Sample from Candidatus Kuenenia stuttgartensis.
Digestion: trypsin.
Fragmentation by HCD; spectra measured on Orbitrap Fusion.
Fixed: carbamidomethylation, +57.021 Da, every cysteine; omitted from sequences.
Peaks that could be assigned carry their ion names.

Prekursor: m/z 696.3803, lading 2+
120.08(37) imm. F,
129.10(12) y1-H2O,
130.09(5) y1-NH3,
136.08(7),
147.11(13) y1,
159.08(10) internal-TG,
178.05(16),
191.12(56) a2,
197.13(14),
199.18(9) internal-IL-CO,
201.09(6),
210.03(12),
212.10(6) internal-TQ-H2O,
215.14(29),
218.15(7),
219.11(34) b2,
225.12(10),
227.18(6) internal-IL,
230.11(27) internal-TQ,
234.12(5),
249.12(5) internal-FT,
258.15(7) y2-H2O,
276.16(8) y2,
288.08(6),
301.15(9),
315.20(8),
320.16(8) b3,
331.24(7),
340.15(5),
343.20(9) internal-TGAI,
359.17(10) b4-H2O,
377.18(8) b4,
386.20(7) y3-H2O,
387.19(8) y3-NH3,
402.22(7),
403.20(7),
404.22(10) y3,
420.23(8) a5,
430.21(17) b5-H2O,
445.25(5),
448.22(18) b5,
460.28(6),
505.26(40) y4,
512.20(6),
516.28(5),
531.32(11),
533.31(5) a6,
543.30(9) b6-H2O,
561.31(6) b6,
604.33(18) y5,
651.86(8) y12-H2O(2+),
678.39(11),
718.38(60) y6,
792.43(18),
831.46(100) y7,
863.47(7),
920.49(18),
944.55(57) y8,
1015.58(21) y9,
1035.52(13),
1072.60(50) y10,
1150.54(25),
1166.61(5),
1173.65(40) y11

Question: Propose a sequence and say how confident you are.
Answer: {"AFTGAILNVTQEK": 0.99}